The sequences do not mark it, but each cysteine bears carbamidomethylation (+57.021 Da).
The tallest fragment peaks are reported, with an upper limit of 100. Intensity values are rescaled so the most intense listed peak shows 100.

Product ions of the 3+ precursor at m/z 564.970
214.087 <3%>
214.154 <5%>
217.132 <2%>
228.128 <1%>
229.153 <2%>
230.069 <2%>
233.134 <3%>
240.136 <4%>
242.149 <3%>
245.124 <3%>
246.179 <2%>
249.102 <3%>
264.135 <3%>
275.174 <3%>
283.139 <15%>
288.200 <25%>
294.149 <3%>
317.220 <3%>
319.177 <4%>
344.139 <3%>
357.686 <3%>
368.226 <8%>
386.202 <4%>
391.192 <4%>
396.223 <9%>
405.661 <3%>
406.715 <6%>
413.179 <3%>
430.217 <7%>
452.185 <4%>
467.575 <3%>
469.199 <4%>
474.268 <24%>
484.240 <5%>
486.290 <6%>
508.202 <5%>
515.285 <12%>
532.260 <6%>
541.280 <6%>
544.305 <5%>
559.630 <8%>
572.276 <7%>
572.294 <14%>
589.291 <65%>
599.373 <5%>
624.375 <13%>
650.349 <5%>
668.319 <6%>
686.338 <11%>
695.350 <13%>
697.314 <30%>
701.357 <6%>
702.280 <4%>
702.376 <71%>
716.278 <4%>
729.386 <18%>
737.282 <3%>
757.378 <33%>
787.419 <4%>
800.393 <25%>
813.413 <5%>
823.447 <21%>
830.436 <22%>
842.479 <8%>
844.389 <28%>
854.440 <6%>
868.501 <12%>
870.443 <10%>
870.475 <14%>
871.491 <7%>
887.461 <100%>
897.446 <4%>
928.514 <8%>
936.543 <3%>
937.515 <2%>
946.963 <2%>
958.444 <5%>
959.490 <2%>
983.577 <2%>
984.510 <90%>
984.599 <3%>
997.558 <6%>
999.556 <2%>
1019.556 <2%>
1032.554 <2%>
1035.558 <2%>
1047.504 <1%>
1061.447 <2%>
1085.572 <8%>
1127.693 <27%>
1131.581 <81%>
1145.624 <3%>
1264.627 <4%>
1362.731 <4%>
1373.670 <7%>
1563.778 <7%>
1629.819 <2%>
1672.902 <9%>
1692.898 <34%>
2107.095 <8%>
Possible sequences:
* GRGMLGNAIKWNFTK (prob. 0.90)
Monoisotopic mass: 1691.8930 Da
Explained intensity: 16%
Protein match: Phospholipid hydroperoxide glutathione peroxidase GPX4 (Gpx4, O70325)
Species: Mus musculus
Neutral mass: 1691.888 Da
Stretches of unproven order: G1-L5, W11-K15
Peaks accounted for:
| m/z | ion |
|---|---|
| 515.285 | b5 |
| 544.305 | a6 |
| 572.294 | b6 |
| 668.319 | b7-H2O |
| 686.338 | b7 |
| 695.350 | y5 |
| 729.386 | a8 |
| 757.378 | b8 |
| 823.447 | y6 |
| 870.475 | b9 |
| 936.543 | y7 |
| 1692.898 | prec |

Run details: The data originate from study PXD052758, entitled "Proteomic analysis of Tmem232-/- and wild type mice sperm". Biological source: Mus musculus. Recorded for this sample: material: sperm from caudal epididymis; time: 8 weeks old; multiplexed genotypes: Tmem232 knockout and wild type. Digested with trypsin. Instrument = timsTOF Pro. Charge deconvolution was applied to those fragments whose charge was readable.